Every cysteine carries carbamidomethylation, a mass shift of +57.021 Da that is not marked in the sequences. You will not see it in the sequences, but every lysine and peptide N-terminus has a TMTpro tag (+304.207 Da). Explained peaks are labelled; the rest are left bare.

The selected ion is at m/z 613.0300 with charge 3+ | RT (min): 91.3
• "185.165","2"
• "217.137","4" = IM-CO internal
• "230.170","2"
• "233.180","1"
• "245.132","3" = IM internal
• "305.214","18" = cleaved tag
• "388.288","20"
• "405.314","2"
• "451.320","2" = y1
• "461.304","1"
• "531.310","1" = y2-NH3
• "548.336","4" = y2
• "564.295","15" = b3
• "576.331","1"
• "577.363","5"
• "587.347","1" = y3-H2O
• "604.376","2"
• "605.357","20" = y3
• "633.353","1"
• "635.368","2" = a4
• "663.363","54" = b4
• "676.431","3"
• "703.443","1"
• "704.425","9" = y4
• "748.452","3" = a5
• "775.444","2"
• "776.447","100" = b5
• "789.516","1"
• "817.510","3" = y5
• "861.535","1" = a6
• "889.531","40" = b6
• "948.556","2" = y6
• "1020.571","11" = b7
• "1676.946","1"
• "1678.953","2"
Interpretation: GSDVIIMLVGN(-17.03)K [medium, 75%]; alternatively something unlisted [very low, 25%]

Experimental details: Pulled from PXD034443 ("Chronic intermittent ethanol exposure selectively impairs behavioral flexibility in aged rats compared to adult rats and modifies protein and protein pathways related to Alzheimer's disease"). The biological material was derived from Rattus norvegicus. Recorded for this sample: material: hippocampus; time: aged (70 weeks old at start); tmt mix: ethanol gavage and water gavage rats; fraction: 5. Protease used: trypsin. Recorded on Q Exactive HF.